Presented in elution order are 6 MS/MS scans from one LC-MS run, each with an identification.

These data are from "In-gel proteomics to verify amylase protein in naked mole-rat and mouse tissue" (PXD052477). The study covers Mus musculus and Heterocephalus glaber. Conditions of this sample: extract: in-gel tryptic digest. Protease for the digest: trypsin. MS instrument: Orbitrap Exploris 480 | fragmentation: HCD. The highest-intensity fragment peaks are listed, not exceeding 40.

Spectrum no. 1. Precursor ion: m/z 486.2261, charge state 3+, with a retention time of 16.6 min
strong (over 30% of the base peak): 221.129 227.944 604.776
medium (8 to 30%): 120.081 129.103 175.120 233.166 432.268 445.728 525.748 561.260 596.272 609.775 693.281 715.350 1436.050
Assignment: TFSAC[+57.0215]SAGAGDTRR
Estimated probability: 90%
Also possible: none found
Chemical formula: C57H93N21O22S
Protein: Lysophosphatidylcholine acyltransferase 1 isoform X1 (Lpcat1, A0AAX6P6W3)
Position in protein: 10-23
Order taken from the database: T1-F2, S6-D11, T12-R13
Fragment annotation: 120.081 imm F, 175.120 y1, 221.129 a2, 432.268 y3, 445.728 y9++, 525.748 y10++, 561.260 y11++, 604.776 y12++, 715.350 y7-NH3

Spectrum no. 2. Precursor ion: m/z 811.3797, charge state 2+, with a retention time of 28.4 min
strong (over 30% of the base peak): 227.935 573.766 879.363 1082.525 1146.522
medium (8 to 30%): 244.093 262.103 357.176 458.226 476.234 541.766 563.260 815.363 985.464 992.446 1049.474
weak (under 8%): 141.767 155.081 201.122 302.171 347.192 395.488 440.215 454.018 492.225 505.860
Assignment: SSSLTPGIGGSDSM[+15.9949]GPR
Estimated probability: 90%
Also possible: none found
Chemical formula: C64H108N20O27S
Order taken from the database: L4-T5, G9-D12, M14-R17
Fragment annotation: 155.081 int. PG, 201.122 int. SL, 244.093 b3-H2O, 262.103 b3, 302.171 int. SLT, 357.176 b4-H2O, 458.226 b5-H2O, 476.234 b5, 541.766 y12-CH4SO++, 563.260 y5, 573.766 y12++, 815.363 y9-CH4SO, 879.363 y9, 985.464 y11-CH4SO, 992.446 y10, 1049.474 y11, 1082.525 y12-CH4SO, 1146.522 b13

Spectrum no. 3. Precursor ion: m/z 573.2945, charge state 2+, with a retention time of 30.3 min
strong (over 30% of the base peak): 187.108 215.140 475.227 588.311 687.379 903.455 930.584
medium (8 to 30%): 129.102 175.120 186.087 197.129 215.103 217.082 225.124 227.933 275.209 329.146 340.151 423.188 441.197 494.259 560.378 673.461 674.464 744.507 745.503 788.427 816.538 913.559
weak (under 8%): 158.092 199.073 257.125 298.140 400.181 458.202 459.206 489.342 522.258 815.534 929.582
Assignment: ELDTVIGQDR
Estimated probability: 99%
Also possible: none found
Chemical formula: C47H80N14O19
Protein: unspecific monooxygenase (GW7_17486, G5AW16)
Position in protein: 101-110
Order taken from the database: E1-L2, G7-D9
Fragment annotation: 158.092 y1-NH3, 175.120 y1, 186.087 int. GQ, 199.073 int. DT-H2O, 215.140 a2, 217.082 int. DT, 225.124 b2-H2O, 340.151 b3-H2O, 441.197 b4-H2O, 458.202 y4-NH3, 459.206 b4, 475.227 y4, 588.311 y5, 687.379 y6, 788.427 y7, 903.455 y8

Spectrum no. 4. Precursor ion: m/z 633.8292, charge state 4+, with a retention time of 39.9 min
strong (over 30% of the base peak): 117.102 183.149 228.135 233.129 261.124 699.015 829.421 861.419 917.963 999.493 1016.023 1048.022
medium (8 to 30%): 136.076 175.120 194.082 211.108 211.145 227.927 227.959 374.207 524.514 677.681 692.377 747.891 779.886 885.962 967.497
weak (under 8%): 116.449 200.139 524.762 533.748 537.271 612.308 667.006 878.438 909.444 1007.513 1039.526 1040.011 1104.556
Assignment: VQPIPYIYGSRGPPEADELM[+15.9949]KR
Estimated probability: 90%
Also possible: none found
Chemical formula: C113H178N30O34S
Order taken from the database: V1-Q2, P3-I4, G9-E15, A16-D17, E18-K21
Fragment annotation: 136.076 imm Y, 175.120 y1, 183.149 int. PI-CO, 200.139 a2, 211.108 b2-NH3, 211.145 int. PI, 228.135 b2, 233.129 int. PY-CO, 261.124 int. PY, 374.207 int. IPY, 537.271 int. PYIY, 612.308 y16+++, 692.377 y5, 699.015 y18+++, 747.891 y14-CH4SO++, 779.886 y14++, 829.421 y15-CH4SO++, 861.419 y15++, 878.438 y7, 885.962 y16-CH4SO++, 909.444 y16-NH3++, 917.963 y16++, 967.497 y17-CH4SO++, 999.493 y17++, 1016.023 y18-CH4SO++, 1048.022 y18++

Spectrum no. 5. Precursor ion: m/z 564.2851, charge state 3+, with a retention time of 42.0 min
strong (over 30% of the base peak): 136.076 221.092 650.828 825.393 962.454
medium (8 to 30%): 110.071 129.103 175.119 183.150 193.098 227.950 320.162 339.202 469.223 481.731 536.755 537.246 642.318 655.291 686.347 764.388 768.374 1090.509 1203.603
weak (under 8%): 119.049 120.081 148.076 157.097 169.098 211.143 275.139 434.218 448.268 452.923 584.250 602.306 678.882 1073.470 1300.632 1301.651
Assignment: YGVAPLQHGLADYMR
Estimated probability: 99%
Also possible: none found
Chemical formula: C76H115N21O21S
Order taken from the database: Y13-M14
Fragment annotation: 110.071 imm H, 129.103 int. GV-CO, 136.076 imm Y, 157.097 int. GV, 169.098 int. AP, 175.119 y1, 183.150 int. PL-CO, 193.098 a2, 211.143 int. PL, 221.092 b2, 320.162 b3, 339.202 int. PLQ, 469.223 y3, 481.731 y8++, 536.755 y9-H2O++, 537.246 y9-NH3++, 584.250 y4, 602.306 y10++, 642.318 y11-NH3++, 650.828 y11++, 655.291 y5, 686.347 y12++, 764.388 y14++, 768.374 y6, 825.393 y7, 962.454 y8, 1090.509 y9, 1203.603 y10

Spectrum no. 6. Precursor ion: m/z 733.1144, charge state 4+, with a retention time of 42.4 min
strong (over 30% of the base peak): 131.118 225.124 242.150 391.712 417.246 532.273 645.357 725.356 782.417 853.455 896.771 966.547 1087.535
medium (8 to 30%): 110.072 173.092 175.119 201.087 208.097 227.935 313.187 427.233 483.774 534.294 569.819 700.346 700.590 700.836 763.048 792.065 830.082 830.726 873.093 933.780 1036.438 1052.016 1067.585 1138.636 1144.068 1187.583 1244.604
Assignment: LQAENSLASYRQEADDATLAHLDLER
Estimated probability: 99%
Also possible: none found
Chemical formula: C123H197N37O46
Order taken from the database: L1-Q2, S9-D16, L24-E25
Fragment annotation: 110.072 imm H, 173.092 int. AT, 175.119 y1, 201.087 int. AE, 225.124 b2-NH3, 242.150 b2, 313.187 b3, 391.712 y6++, 417.246 y3, 427.233 y7++, 483.774 y8++, 532.273 y4, 534.294 y9++, 569.819 y10++, 645.357 y5, 725.356 y19+++, 763.048 y20+++, 782.417 y6, 792.065 y21+++, 830.082 y22+++, 853.455 y7, 873.093 y23+++, 896.771 y24+++, 966.547 y8, 1052.016 y18++, 1067.585 y9, 1087.535 y19++, 1138.636 y10, 1144.068 y20++, 1187.583 y21++, 1244.604 y22++